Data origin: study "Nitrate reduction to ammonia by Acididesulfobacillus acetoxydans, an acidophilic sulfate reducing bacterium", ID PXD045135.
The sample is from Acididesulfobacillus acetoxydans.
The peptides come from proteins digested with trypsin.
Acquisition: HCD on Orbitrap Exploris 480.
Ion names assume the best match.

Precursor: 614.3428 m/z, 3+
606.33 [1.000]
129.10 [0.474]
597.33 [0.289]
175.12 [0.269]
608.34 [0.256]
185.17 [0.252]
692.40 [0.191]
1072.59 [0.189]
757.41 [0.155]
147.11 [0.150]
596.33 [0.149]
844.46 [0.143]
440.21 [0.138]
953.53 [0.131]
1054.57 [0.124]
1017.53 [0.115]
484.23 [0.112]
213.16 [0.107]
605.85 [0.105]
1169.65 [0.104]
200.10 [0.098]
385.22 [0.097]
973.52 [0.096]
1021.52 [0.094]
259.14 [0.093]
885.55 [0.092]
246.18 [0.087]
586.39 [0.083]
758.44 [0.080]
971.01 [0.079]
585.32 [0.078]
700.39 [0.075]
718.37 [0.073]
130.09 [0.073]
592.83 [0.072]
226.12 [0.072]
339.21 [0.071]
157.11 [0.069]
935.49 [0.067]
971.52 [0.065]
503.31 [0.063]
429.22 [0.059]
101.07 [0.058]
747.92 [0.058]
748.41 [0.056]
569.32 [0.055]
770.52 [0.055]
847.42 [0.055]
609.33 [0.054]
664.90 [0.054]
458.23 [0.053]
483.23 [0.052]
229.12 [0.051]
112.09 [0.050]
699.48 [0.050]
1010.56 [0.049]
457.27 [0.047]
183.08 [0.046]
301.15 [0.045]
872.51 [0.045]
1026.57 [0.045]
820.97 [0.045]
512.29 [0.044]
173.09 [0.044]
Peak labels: y1-H2O 129.10, y1-NH3 130.09, y1 147.11, a2 173.09, b2-H2O 183.08, y2 246.18, internal GKD 301.15, b4-H2O 440.21, b4 458.23, y6 586.39, precursor-H2O 3+ 608.34, y14 2+ 692.40, y7 699.48, y15-H2O 2+ 747.92, y15-NH3 2+ 748.41, y8 770.52, y16 2+ 820.97, y9 885.55
Best candidate: EAKEPESGKDALGLAVVK [very likely]
Calculated mass: 1839.9942 Da | Error: +6.7 ppm | Explained intensity: 27% | Bonds covered: 8 of 17 | From protein: CRISPR-associated protein Cas10/Cmr2, subtype III-B (DEACI_0433, A0A8S0XCT3) | Organism: Acididesulfobacillus acetoxydans | Precursor neutral mass: 1840.007 Da | Residues whose order the peaks leave open: E1-A2, K3-E4, P5-K9, G13-V16
Probably mixed in: RVEMALGPVTR (2+), giving y1 175.12, b3 385.22, b6 700.39, b7 757.41, b9 953.53, y9 973.52, b10 1054.57, y10 1072.59